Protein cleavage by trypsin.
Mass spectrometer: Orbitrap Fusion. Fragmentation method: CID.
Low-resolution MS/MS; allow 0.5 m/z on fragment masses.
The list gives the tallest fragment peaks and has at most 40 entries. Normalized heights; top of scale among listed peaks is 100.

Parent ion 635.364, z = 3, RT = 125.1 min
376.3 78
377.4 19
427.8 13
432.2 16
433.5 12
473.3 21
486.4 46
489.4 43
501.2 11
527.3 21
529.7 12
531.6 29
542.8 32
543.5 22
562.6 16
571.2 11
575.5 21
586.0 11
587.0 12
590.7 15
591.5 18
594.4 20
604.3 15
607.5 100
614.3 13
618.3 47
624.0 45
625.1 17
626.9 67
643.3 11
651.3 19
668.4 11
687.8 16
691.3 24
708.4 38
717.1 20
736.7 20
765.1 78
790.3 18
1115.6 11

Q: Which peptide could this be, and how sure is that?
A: [+229.1629]-VNSLQEALESDLK[+229.1629]
Assignment confidence: confident

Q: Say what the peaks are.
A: y1+ = 376.3, y1+ isotope = 377.4, b7++ = 486.4, y2+ = 489.4, b8++ = 542.8, y3+ = 604.3, b9++ = 607.5, b4+ = 643.3, b10++ = 651.3, y10++ = 687.8, y4+ = 691.3, b11++ = 708.4, b12++ = 765.1

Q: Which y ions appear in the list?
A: y1, y2, y3, y4 and y10.

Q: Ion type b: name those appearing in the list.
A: b4, b7, b8, b9, b10, b11 and b12.

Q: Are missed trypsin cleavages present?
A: No, none.

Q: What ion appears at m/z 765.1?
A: It is b12++ at m/z 765.1: the first 12 residues (VNSLQEALESDL), charge 2+.